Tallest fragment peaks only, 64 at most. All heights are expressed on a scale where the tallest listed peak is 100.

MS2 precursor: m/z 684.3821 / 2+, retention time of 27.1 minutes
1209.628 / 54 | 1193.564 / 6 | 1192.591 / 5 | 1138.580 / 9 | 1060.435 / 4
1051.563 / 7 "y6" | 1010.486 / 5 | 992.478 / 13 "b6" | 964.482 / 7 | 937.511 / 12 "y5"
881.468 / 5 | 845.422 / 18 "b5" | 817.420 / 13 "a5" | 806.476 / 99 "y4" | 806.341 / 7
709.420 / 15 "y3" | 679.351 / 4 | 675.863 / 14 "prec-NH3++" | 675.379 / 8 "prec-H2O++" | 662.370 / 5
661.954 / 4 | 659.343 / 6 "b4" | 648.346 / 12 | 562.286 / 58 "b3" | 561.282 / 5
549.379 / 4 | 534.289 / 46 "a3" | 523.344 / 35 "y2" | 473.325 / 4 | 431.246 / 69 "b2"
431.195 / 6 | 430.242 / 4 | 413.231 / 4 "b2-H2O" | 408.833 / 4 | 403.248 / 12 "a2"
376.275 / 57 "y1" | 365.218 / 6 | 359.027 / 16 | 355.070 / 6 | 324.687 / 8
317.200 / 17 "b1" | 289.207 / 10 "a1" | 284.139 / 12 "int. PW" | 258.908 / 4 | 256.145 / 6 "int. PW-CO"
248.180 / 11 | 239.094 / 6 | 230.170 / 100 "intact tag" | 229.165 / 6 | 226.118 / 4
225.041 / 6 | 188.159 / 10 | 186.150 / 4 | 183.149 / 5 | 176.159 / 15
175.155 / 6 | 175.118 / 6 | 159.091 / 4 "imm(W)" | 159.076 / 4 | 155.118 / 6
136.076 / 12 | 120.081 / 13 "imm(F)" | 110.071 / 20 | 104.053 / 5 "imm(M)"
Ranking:
- [TMT6plex]-SNMPWFK[TMT6plex] - 99%
Modified residues: a TMT 6/10/11-plex tag on the N-terminus and a TMT 6/10/11-plex tag on K7; Molecular formula: C59[13C]8H100N12[15N]2O14S; Monoisotopic mass: 1366.7473 Da; Mass error: +1.7 ppm; Observed mass: 1366.750 Da; Order taken from the database: none

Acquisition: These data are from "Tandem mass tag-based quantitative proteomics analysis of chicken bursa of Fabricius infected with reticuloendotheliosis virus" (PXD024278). The biological material was derived from Gallus gallus. Conditions of this sample: strain: specific-pathogen-free chicken; material: bursa of Fabricius; fraction: 5. Proteins were proteolysed with trypsin. Acquisition: HCD on Q Exactive Plus.